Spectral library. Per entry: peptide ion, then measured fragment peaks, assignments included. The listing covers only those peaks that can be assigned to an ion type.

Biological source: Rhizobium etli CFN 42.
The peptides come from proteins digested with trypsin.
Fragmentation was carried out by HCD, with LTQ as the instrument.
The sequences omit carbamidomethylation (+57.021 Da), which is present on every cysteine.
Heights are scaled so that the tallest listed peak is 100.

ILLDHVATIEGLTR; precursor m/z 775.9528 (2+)
  110.072 [9] immonium H
  175.120 [30] y1+
  199.182 [16] a2+
  227.176 [19] b2+
  366.179 [10] LDH internal
  446.274 [14] y4+
  548.811 [20] y10++
  564.352 [13] a5+
  592.348 [20] b5+
  606.327 [9] y11++
  662.868 [15] y12++
  691.417 [18] b6+
  719.410 [11] y13++
  789.452 [24] y7+
  860.487 [100] y8+
  959.557 [48] y9+
  1096.616 [22] y10+
  1211.646 [24] y11+
  1324.729 [16] y12+
ID confidence: 99%

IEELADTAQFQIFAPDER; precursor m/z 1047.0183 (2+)
  175.120 [34] y1+
  215.140 [23] a2+
  243.135 [50] b2+
  259.094 [11] EE internal
  304.163 [90] y2+
  354.167 [11] b3-H2O+
  372.178 [70] b3+
  443.216 [15] EELA internal
  485.263 [10] b4+
  516.244 [100] y4+
  556.299 [9] b5+
  587.281 [56] y5+
  734.349 [67] y6+
  847.435 [41] y7+
  975.492 [35] y8+
  1118.544 [8] b10+
  1122.563 [57] y9+
  1233.599 [12] y10-NH3+
  1250.622 [51] y10+
  1321.659 [45] y11+
  1422.715 [59] y12+
  1520.715 [12] y13-NH3+
  1537.734 [41] y13+
  1608.770 [30] y14+
ID confidence: 99%